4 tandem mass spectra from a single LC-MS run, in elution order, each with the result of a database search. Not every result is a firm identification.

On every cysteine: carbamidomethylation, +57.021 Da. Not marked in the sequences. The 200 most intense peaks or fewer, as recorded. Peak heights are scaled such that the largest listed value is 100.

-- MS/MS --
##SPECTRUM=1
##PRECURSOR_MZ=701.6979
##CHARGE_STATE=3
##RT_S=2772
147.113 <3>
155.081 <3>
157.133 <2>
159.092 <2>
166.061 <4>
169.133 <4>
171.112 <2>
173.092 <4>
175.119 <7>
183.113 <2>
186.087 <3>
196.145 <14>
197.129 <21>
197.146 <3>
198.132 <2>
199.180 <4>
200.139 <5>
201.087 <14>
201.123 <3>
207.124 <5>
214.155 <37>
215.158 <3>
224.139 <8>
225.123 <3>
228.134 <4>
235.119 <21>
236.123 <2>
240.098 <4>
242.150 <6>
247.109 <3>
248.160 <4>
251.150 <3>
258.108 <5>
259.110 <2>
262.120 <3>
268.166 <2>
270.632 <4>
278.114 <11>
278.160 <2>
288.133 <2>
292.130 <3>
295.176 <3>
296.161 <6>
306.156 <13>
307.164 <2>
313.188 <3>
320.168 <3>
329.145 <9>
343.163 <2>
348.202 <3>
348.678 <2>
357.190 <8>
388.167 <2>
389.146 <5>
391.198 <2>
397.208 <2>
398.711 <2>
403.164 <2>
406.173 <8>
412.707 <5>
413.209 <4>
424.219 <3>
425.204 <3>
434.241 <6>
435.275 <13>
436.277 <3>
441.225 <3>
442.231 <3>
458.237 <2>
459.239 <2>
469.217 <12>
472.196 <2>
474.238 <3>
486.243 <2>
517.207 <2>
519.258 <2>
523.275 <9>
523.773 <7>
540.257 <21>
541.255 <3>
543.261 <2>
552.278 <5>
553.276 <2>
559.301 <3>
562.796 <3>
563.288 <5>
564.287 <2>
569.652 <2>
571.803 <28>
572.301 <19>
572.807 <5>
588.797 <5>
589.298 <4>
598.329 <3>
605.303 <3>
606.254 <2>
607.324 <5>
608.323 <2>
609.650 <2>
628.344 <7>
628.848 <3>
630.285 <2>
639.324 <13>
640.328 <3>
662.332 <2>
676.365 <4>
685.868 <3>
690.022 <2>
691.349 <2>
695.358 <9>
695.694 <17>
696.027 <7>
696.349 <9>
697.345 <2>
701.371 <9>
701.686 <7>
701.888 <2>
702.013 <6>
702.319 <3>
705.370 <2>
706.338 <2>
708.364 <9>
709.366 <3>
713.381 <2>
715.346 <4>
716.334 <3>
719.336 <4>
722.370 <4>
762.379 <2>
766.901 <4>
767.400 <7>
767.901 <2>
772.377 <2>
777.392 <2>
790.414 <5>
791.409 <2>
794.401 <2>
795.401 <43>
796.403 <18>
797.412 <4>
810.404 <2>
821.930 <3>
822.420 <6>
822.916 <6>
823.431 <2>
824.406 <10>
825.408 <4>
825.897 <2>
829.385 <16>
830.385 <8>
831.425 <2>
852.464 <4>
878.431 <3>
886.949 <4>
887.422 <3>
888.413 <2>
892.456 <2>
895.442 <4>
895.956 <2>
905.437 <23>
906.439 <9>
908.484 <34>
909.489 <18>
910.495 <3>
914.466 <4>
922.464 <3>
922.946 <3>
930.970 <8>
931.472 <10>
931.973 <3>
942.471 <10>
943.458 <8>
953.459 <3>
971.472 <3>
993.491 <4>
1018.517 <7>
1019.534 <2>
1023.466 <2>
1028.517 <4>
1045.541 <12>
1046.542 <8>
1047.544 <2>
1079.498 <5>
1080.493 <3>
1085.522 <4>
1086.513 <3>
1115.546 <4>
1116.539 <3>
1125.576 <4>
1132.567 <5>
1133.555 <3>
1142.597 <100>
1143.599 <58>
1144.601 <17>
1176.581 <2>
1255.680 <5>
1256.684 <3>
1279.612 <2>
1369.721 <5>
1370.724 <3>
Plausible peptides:
- QIAEQYNIPHISTGDIFR as its M+1 isotope, very high, 99%
Intensity explained: 66%; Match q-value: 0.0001
Explained peaks: 1142.597 [y10]; 1143.599 [y10 iso1]; 795.401 [y7]; 214.155 [a2]; 908.484 [y8]; 571.803 [y10 2+]; 235.119 [int. PH]; 572.301 [y10 2+ iso1]; 909.489 [y8 iso1]; 796.403 [y7 iso1]; 1144.601 [y10 iso2]; 695.694 [parent-NH3 3+]; 829.385 [b7-H2O]; 201.087 [int. AE]; 435.275 [y3]; 1045.541 [y9]; 278.114 [int. YN]; 931.472 [y16 2+ iso1]; 942.471 [b8-H2O]; 708.364 [y6]; 523.275 [y9 2+]; 695.358 [parent-H2O 3+]; 329.145 [int. AEQ]; 930.970 [y16 2+]; 1046.542 [y9 iso1]; 943.458 [b8-NH3]; 224.139 [b2-H2O]; 406.173 [int. QYN]; 830.385 [b7-H2O iso1]; 175.119 [y1]; 628.344 [y11 2+]; 523.773 [y9 2+ iso1]; 696.027 [parent-NH3 3+ iso1]; 767.400 [y13 2+ iso1]; 296.161 [b3-NH3]; 822.916 [y14-NH3 2+ iso1]; 242.150 [b2]; 822.420 [y14-NH3 2+]; 588.797 [b10-H2O 2+]; 1255.680 [y11]; 258.108 [int. EQ]; 607.324 [y5]; 563.288 [y10-NH3 2+]; 200.139 [int. NI-CO]; 552.278 [b5-H2O]; 1369.721 [y12]; 572.807 [y10 2+ iso2]; 207.124 [int. PH-CO]; 173.092 [int. AE-CO]; 766.901 [y13 2+]; 589.298 [b10-H2O 2+ iso1]; 676.365 [y12-H2O 2+]; 715.346 [b6-H2O]; 1125.576 [y10-NH3]; 1028.517 [y9-NH3]; 240.098 [int. EQ-H2O]; 797.412 [y7 iso2]; 228.134 [int. NI]; 895.442 [y15 2+]; 292.130 [int. QY]; 442.231 [b4]; 225.123 [b2-NH3]; 931.973 [y16 2+ iso2]; 1256.684 [y11 iso1]; 424.219 [b4-H2O]; 201.123 [int. IS]; 313.188 [b3]; 348.202 [int. IPH]; 1370.724 [y12 iso1]; 628.848 [y11 2+ iso1]; 425.204 [b4-NH3]; 922.464 [y16-NH3 2+]; 436.277 [y3 iso1]; 709.366 [y6 iso1]; 251.150 [int. HI]; 910.495 [y8 iso2]; 716.334 [b6-NH3]; 295.176 [b3-H2O]; 821.930 [y14-H2O 2+]; 215.158 [a2 iso1]; 562.796 [y10-H2O 2+]; 691.349 [y6-NH3]; 1047.544 [y9 iso2]; 236.123 [int. PH iso1]; 767.901 [y13 2+ iso2]; 519.258 [int. QYNI]; 608.323 [y5 iso1]; 553.276 [b5-H2O iso1]; 391.198 [int. YNI]; 777.392 [y7-H2O]; 825.897 [b15-NH3 2+]; 1176.581 [b10-H2O]; 183.113 [int. IS-H2O]; 259.110 [int. EQ iso1]

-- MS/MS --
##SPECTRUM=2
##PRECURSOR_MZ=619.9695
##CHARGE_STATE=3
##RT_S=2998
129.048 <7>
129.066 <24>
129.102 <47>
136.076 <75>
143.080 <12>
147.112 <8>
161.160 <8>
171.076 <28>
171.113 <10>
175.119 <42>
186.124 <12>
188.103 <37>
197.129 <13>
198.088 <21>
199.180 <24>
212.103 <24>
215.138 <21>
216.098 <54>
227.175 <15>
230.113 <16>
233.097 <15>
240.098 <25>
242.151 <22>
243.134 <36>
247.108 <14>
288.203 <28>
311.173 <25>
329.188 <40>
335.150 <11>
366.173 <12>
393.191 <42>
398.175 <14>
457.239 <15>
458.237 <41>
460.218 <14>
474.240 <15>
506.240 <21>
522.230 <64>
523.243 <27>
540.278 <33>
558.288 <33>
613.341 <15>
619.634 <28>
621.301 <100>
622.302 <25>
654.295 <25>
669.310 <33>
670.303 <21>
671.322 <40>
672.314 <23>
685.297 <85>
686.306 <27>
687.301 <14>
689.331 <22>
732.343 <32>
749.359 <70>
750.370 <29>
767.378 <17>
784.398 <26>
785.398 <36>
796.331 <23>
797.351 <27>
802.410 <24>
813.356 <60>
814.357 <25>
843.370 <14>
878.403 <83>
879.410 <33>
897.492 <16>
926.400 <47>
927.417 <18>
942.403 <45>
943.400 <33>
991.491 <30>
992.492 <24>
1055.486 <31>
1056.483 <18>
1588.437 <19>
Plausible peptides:
- NTIQTMILEQYEAM(+15.99)R as its M+1 isotope, very high, 99%
Intensity explained: 73%; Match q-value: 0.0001
Explained peaks: 621.301 [y5-CH4SO]; 685.297 [y5]; 878.403 [y7-CH4SO]; 136.076 [immonium Y]; 749.359 [y6-CH4SO]; 522.230 [y4]; 813.356 [y6]; 216.098 [b2]; 942.403 [y7]; 175.119 [y1]; 393.191 [y3]; 458.237 [y4-CH4SO]; 671.322 [b6-H2O]; 329.188 [b3]; 188.103 [a2]; 243.134 [int. LE]; 785.398 [b7-NH3]; 558.288 [b5]; 879.410 [y7-CH4SO iso1]; 943.400 [y7 iso1]; 540.278 [b5-H2O]; 1055.486 [y8]; 991.491 [y8-CH4SO]; 619.634 [parent 3+]; 686.306 [y5 iso1]; 784.398 [b7-H2O]; 814.357 [y6 iso1]; 311.173 [b3-H2O]; 622.302 [y5-CH4SO iso1]; 992.492 [y8-CH4SO iso1]; 212.103 [int. QT-H2O]; 802.410 [b7]; 199.180 [int. IL-CO]; 796.331 [y6-NH3]; 672.314 [b6-NH3]; 242.151 [int. IQ]; 689.331 [b6]; 198.088 [b2-H2O]; 215.138 [int. TI]; 1056.483 [y8 iso1]; 897.492 [b8-H2O]; 230.113 [int. QT]; 233.097 [int. TM]; 457.239 [b4]; 474.240 [int. IQTM]; 227.175 [int. IL]; 398.175 [y6-H2O 2+]; 197.129 [int. TI-H2O]

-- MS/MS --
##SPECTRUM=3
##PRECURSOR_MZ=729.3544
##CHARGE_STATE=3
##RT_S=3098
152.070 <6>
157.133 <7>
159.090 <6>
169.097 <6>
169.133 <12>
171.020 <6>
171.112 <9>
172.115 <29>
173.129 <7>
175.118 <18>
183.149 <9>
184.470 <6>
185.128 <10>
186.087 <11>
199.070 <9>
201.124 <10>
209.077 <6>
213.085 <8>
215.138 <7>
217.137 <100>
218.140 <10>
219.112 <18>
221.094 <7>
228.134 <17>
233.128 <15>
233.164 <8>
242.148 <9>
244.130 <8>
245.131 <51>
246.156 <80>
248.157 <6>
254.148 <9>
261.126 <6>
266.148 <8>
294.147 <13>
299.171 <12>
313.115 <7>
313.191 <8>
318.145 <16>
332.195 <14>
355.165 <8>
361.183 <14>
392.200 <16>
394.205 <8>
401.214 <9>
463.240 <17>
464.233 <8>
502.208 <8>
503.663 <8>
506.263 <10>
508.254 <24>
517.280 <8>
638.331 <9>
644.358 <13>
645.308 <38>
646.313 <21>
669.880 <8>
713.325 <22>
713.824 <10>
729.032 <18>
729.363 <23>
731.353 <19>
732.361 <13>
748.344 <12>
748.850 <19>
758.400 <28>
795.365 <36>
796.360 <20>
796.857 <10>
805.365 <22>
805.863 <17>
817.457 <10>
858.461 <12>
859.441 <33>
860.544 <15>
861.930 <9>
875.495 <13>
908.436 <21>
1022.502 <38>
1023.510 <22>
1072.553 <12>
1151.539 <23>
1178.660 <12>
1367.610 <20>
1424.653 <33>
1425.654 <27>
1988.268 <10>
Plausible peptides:
- MIFALNAGSEEYTLHFDAR as its M+1 isotope, very high, 99%
Intensity explained: 55%; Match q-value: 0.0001
Explained peaks: 217.137 [a2]; 246.156 [y2]; 245.131 [b2]; 645.308 [y5]; 1022.502 [y8]; 1424.653 [y12]; 859.441 [y7]; 758.400 [y6]; 1425.654 [y12 iso1]; 508.254 [y4]; 1151.539 [y9]; 805.365 [y14 2+]; 1023.510 [y8 iso1]; 646.313 [y5 iso1]; 1367.610 [y11]; 748.850 [y13 2+ iso1]; 219.112 [int. FA]; 175.118 [y1]; 228.134 [int. LN]; 805.863 [y14 2+ iso1]; 463.240 [b4]; 392.200 [b3]; 361.183 [y3]; 332.195 [int. IFA]; 748.344 [y13 2+]; 299.171 [int. ALN]; 186.087 [int. NA]; 185.128 [int. AL]; 218.140 [a2 iso1]; 215.138 [int. TL]; 157.133 [int. AL-CO]

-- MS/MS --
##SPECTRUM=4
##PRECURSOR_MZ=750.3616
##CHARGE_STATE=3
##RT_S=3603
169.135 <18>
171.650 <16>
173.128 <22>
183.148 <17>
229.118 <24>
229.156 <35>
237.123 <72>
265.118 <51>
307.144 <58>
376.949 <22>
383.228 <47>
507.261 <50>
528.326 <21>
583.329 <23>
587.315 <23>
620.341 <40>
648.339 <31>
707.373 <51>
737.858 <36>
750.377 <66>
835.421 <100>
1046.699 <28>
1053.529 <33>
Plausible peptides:
- TYVGNIMTSLDM(+15.99)AGASISLCK as its M+1 isotope, moderate, 65%
- TYVGNIM(+15.99)TSLDMAGASISLCK as its M+1 isotope, very low, 25%
Explained peaks (top candidate): 835.421 [y8]; 237.123 [a2]; 307.144 [y2]; 265.118 [b2]; 707.373 [y6]; 507.261 [y4]; 620.341 [y5]; 648.339 [b6]; 229.118 [int. LD]

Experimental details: The study covers Anaerostipes caccae and Pseudoramibacter alactolyticus. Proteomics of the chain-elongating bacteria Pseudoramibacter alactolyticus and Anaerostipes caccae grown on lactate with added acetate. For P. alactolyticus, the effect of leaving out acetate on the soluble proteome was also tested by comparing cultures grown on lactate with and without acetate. Experimental condition: material: cells; time: mid-exponential phase. Digested with trypsin. Instrument used: Q Exactive. Fragmentation used: HCD.